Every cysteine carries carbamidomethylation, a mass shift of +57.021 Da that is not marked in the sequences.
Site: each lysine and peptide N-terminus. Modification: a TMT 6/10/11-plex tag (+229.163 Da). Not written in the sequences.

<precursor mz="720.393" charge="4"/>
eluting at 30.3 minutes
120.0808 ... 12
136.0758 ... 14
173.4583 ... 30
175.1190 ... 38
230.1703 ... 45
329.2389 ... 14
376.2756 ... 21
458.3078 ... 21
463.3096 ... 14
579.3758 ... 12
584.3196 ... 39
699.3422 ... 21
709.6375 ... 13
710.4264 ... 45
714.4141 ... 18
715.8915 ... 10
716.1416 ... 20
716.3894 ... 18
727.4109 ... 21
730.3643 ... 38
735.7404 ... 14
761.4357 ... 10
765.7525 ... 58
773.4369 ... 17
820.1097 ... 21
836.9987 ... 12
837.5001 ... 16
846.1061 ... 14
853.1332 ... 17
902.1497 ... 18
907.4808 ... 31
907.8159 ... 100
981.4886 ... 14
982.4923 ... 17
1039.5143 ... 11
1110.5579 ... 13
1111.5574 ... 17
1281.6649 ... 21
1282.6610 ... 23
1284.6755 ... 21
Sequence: ITKLGWFDCQKDDYVFR (0.99)
Modified residues: only the fixed ones
Monoisotopic mass: 2877.5456 Da
Explained intensity: 53%
Bonds covered: 9 of 16
Protein's organism: Homo sapiens
Annotated peaks:
120.0808 ... 12 "imm. F"
136.0758 ... 14 "imm. Y"
173.4583 ... 30 "none"
175.1190 ... 38 "y1"
230.1703 ... 45 "tag ion"
329.2389 ... 14 "none"
376.2756 ... 21 "none"
458.3078 ... 21 "none"
463.3096 ... 14 "none"
579.3758 ... 12 "b6^2"
584.3196 ... 39 "y4"
699.3422 ... 21 "y5"
709.6375 ... 13 "none"
710.4264 ... 45 "b8^2"
714.4141 ... 18 "none"
715.8915 ... 10 "prec-H2O^4"
716.1416 ... 20 "prec-NH3^4"
716.3894 ... 18 "prec-NH3^4+i"
727.4109 ... 21 "b12^3"
730.3643 ... 38 "y9^2"
735.7404 ... 14 "none"
761.4357 ... 10 "none"
765.7525 ... 58 "b13^3"
773.4369 ... 17 "none"
820.1097 ... 21 "b14^3"
836.9987 ... 12 "none"
837.5001 ... 16 "none"
846.1061 ... 14 "y16^3"
853.1332 ... 17 "b15^3"
902.1497 ... 18 "b16^3"
907.4808 ... 31 "none"
907.8159 ... 100 "none"
981.4886 ... 14 "none"
982.4923 ... 17 "none"
1039.5143 ... 11 "y14^2"
1110.5579 ... 13 "none"
1111.5574 ... 17 "none"
1281.6649 ... 21 "none"
1282.6610 ... 23 "y8-NH3"
1284.6755 ... 21 "none"

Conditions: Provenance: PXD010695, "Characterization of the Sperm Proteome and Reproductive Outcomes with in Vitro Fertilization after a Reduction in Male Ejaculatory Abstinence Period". Sample organism: Homo sapiens. Sample details: material: sperm from semen; clinical group: normal. Digest: trypsin. Fragment spectra were generated by HCD and measured on Orbitrap Fusion.